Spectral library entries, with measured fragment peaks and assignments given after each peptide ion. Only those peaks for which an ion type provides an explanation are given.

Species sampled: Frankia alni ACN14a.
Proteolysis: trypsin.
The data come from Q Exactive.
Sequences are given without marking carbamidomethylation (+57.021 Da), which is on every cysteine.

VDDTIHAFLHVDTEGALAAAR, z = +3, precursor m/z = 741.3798
	175.119/0.251 = y1+
	187.108/0.095 = a2+
	209.105/0.072 = HA internal
	215.103/0.140 = b2+
	217.081/0.088 = DT internal
	251.150/0.086 = IH internal
	330.128/0.113 = b3+
	332.109/0.079 = DDT internal
	356.171/0.081 = HAF internal
	388.230/0.129 = y4+
	413.165/0.150 = b4-H2O+
	431.176/0.202 = b4+
	469.255/0.165 = IHAF internal
	501.316/0.128 = y5+
	526.253/0.071 = b5-H2O+
	572.353/0.095 = y6+
	575.289/0.317 = b10++
	605.813/0.195 = y12++
	606.314/0.223 = y12++ 13C
	629.374/0.509 = y7+
	681.319/0.131 = b6+
	682.333/0.225 = b12++
	724.364/0.109 = a7+
	752.356/0.125 = b7+
	758.417/0.248 = y8+
	771.408/0.186 = y15++
	839.938/0.348 = y16++
	859.463/0.513 = y9+
	896.479/0.101 = y17++
	899.428/0.205 = b8+
	974.491/1.000 = y10+
	1012.512/0.377 = b9+
	1073.558/0.466 = y11+
	1149.574/0.085 = b10+
	1210.619/0.213 = y12+
	1323.700/0.089 = y13+
	1470.764/0.099 = y14+
Chance of being right: 99%

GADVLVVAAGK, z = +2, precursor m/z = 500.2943
	72.081/0.373 = imm. V
	86.097/0.298 = imm. L/I
	101.071/0.354 = a2+
	129.066/0.525 = b2+
	129.102/0.136 = y1-H2O+
	143.118/0.071 = VA-CO internal
	147.113/0.074 = y1+
	171.112/0.054 = VA internal
	185.165/0.093 = VL-CO internal
	186.123/0.055 = y2-H2O+
	187.108/0.340 = y2-NH3+
	204.134/0.234 = y2+
	213.160/0.188 = VL internal
	215.102/0.123 = DV internal
	242.148/0.045 = VAA internal
	244.093/1.000 = b3+
	270.181/0.081 = VVA internal
	275.171/0.296 = y3+
	312.228/0.096 = VLV internal
	315.166/0.327 = a4+
	328.186/0.098 = DVL internal
	341.217/0.043 = VVAA internal
	343.162/0.182 = b4+
	346.208/0.378 = y4+
	383.265/0.058 = LVVA internal
	427.256/0.063 = y9-H2O++
	428.253/0.080 = y5-NH3+
	445.276/0.358 = y5+
	456.242/0.059 = b5+
	544.345/0.550 = y6+
	657.428/0.737 = y7+
	756.494/0.100 = y8+
	871.521/0.081 = y9+
Chance of being right: 99%

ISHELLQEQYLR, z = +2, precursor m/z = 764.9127
	110.072/0.794 = imm. H
	136.076/0.113 = imm. Y
	175.119/0.631 = y1+
	201.124/0.055 = b2+
	225.098/0.298 = SH internal
	249.098/0.113 = HE-H2O internal
	267.109/0.337 = HE internal
	288.204/0.108 = y2+
	320.171/0.261 = b3-H2O+
	338.182/0.297 = b3+
	354.140/0.198 = SHE internal
	380.192/0.062 = HEL internal
	439.232/0.120 = a4+
	449.216/0.056 = b4-H2O+
	467.225/0.560 = b4+
	562.294/0.057 = b5-H2O+
	579.323/0.184 = y4+
	580.311/0.331 = b5+
	664.850/0.593 = y10++
	693.392/0.065 = b6+
	708.370/0.530 = y5+
	756.402/0.125 = precursor-NH3++
	836.427/0.590 = y6+
	949.510/0.820 = y7+
	1062.594/1.000 = y8+
	1191.639/0.776 = y9+
Chance of being right: 99%

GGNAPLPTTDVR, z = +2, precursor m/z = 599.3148
	86.097/0.069 = imm. L/I
	87.056/0.236 = a2+
	115.051/0.070 = b2+
	141.103/0.032 = AP-CO internal
	157.109/0.051 = y1-H2O+
	158.092/0.046 = y1-NH3+
	169.097/0.030 = AP internal
	175.119/0.098 = y1+
	183.149/0.161 = PL-CO internal
	186.087/0.036 = NA internal
	211.144/0.092 = PL internal
	229.093/0.655 = b3+
	272.136/0.212 = a4+
	274.187/0.384 = y2+
	283.104/0.032 = b4-NH3+
	300.130/0.225 = b4+
	344.685/0.138 = y6++
	380.158/0.044 = b5-NH3+
	397.179/0.027 = b5+
	415.183/0.043 = PTTD internal
	449.755/0.027 = y8++
	482.274/0.029 = a6+
	510.270/0.030 = b6+
	688.363/0.649 = y6+
	801.447/0.078 = y7+
	898.500/1.000 = y8+
	969.540/0.034 = y9+
Chance of being right: 99%

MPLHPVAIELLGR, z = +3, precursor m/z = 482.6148
	102.055/0.115 = imm. E
	104.053/0.841 = imm. M
	110.072/0.836 = imm. H
	157.134/0.091 = AI-CO internal
	158.093/0.059 = y1-NH3+
	169.134/0.178 = PV-CO internal
	175.119/0.162 = y1+
	185.129/0.036 = AI internal
	197.129/0.114 = PV internal
	201.105/0.034 = a2+
	215.114/0.079 = y2-NH3+
	215.139/0.068 = IE-CO internal
	223.156/0.046 = LH-CO internal
	232.140/0.303 = y2+
	235.119/0.082 = HP internal
	243.134/0.101 = IE internal
	251.150/0.134 = LH internal
	268.165/0.086 = PVA internal
	328.197/0.081 = y3-NH3+
	338.183/0.078 = b6++
	345.224/0.412 = y3+
	348.203/0.434 = PLH internal
	350.726/0.034 = y6++
	373.703/0.076 = b7++
	451.248/0.081 = a4+
	458.309/0.511 = y4+
	479.243/0.217 = b4+
	484.299/0.079 = y9++
	543.825/0.206 = y10-H2O++
	552.830/0.155 = y10++
	569.340/0.120 = y5-H2O+
	587.352/0.662 = y5+
	615.361/0.144 = PLHPVA internal
	657.898/0.076 = y12++
	675.363/0.049 = b6+
	700.436/0.206 = y6+
	718.411/0.055 = a7+
	746.403/0.256 = b7+
	771.473/0.385 = y7+
	859.491/0.071 = b8+
	870.543/0.102 = y8+
	949.584/0.044 = y9-H2O+
	950.574/0.033 = y9-NH3+
	967.595/1.000 = y9+
	988.530/0.085 = b9+
	1104.649/0.036 = y10+
Chance of being right: 99%

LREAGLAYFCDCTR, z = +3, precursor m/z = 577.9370
	120.081/0.769 = imm. F
	133.043/0.080 = imm. C(cam)
	136.076/1.000 = imm. Y
	143.118/0.042 = GL-CO internal
	157.133/0.079 = LA-CO internal
	171.113/0.035 = GL internal
	175.119/0.208 = y1+
	185.128/0.069 = LA internal
	207.113/0.058 = AY-CO internal
	235.109/0.035 = AY internal
	253.166/0.042 = b2-NH3+
	276.064/0.045 = CD internal
	276.167/0.048 = y2+
	308.106/0.036 = FC internal
	356.132/0.082 = y5++
	429.664/0.070 = y6++
	436.197/0.334 = y3+
	527.294/0.146 = b5+
	551.225/0.444 = y4+
	612.383/0.182 = a6+
	623.347/0.033 = b6-NH3+
	640.379/0.384 = b6+
	683.420/0.347 = a7+
	694.224/0.058 = y5-NH3+
	711.258/0.987 = y5+
	711.417/0.888 = b7+
	846.485/0.327 = a8+
	858.323/0.684 = y6+
	874.479/0.492 = b8+
Chance of being right: 99%